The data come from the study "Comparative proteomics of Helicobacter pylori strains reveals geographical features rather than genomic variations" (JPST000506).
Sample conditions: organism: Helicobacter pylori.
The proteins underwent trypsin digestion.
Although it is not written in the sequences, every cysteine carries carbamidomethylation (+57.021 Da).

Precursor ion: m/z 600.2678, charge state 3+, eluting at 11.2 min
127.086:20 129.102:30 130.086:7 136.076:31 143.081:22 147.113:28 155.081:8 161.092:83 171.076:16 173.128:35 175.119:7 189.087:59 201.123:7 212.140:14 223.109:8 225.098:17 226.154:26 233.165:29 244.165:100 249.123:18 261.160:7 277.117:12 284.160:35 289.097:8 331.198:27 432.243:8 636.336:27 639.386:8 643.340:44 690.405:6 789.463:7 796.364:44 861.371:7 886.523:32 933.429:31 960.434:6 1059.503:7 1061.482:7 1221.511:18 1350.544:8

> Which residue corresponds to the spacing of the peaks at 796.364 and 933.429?
Gap of 137.065 observed, consistent with residue mass 137.059 for histidine (H).

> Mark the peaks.
129.10 y1-H2O, 130.09 y1-NH3, 147.11 y1, 161.09 a2, 171.08 b2-H2O, 173.13 internal SL-CO, 189.09 b2, 201.12 internal SL, 226.15 y2-H2O, 233.17 internal LF-CO, 244.17 y2, 249.12 internal FT, 261.16 internal LF, 277.12 internal FE, 284.16 b3-H2O, 289.10 internal CQ, 331.20 y3, 432.24 y4, 636.34 y6, 796.36 y7, 933.43 y8, 1061.48 y9, 1221.51 y10, 1350.54 y11

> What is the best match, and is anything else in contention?
TSLFECQHCGFTSPK - 0.99